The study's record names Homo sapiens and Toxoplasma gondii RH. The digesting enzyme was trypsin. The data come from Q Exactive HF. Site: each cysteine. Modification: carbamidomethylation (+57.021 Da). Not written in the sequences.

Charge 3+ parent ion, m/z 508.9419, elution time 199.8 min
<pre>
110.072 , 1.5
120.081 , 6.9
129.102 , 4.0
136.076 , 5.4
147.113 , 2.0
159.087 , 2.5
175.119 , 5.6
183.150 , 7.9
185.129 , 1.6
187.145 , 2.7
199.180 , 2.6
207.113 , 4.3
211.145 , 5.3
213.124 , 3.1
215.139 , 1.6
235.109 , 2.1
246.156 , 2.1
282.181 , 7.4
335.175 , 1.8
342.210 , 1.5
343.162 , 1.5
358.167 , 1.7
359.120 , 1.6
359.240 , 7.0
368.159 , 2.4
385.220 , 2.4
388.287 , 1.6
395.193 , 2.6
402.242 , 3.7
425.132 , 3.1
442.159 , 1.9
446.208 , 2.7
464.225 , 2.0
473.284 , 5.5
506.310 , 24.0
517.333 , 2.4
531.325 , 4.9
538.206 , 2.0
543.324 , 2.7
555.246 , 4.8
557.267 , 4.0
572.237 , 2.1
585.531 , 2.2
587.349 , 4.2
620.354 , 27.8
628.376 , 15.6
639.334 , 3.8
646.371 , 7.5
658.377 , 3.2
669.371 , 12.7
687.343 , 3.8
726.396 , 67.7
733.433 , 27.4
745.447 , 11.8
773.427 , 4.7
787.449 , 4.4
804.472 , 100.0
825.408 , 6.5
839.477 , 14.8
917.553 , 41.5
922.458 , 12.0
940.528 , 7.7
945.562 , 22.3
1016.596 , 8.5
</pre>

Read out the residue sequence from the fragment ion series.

Precursor m/z 508.9419 at 3+ works out to 1523.804 Da neutral mass.

From the C-terminus, the y series, with water plus one proton (19.018) as its origin:
y1 175.119: +156.101 = R
y2 246.156: +71.037 = A
y3 359.240: +113.084 = L/I
y4 506.310: +147.070 = F
y5 669.371: +163.061 = Y
y6 726.396: +57.025 = G
y7 839.477: +113.081 = L/I
y8 940.528: +101.051 = T
The last y ion falls 584.28 short of MH+, which corresponds to a gap, left open

These steps get as far as <584.28>TLGYFLAR, leaving the gaps open. Any L could be I.

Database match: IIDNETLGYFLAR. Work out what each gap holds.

584.28 = IIDNE (calculated 584.281)
Total: 1523.798 Da calculated, 1523.804 Da from the precursor.

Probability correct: 99%
Fragment annotation: 175.12 [y(1)]; 246.16 [y(2)]; 359.24 [y(3)]; 506.31 [y(4)]; 669.37 [y(5)]; 726.40 [y(6)]; 839.48 [y(7)]; 940.53 [y(8)]; 342.21 [y(3)-NH3]; 199.18 [a(2)]; 343.16 [int. IDN]; 359.12 [int. DNE]; 368.16 [int. GYF]; 120.08 [F immonium]; 136.08 [Y immonium]